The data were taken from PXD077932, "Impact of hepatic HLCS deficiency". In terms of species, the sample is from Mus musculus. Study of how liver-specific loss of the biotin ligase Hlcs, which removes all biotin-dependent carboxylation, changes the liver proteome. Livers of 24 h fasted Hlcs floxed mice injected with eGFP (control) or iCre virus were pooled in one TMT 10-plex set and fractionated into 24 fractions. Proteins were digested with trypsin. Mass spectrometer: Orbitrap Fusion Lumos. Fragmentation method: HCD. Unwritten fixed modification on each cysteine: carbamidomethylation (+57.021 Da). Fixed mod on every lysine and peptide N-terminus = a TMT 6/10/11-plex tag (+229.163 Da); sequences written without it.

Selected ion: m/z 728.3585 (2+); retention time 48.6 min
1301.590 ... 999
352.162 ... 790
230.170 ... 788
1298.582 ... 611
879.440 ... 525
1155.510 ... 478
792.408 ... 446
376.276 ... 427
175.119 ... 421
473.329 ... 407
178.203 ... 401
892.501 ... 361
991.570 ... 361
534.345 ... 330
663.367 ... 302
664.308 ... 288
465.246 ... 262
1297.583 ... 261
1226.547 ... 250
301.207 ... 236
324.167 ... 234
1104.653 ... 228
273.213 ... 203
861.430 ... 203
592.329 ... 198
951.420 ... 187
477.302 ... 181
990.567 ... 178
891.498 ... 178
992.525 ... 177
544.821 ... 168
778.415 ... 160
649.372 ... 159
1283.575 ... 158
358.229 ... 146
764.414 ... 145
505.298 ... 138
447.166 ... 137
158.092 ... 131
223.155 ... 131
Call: AGFSAESLCER
ID confidence: confident
Next best: none found
Chemical formula: C58[13C]4H99N16[15N]O21S
Calculated mass: 1454.7027 Da
Mass error: -0.2 ppm
Bonds covered: 9 of 10
Measured neutral mass: 1454.702 Da
Cleavage: one end was not made by the enzyme
Residues the ladder does not order: C9-E10
Assignments:
y1-17: 158.092
y1: 175.119
whole tag: 230.170
a1: 273.213
b1: 301.207
b2: 358.229
y3-17: 447.166
a3: 477.302
b3: 505.298
b4: 592.329
b5: 663.367
y5: 664.308
a6: 764.414
b6: 792.408
b7-18: 861.430
b7: 879.440
y8: 951.420
b8: 992.525
y10: 1155.510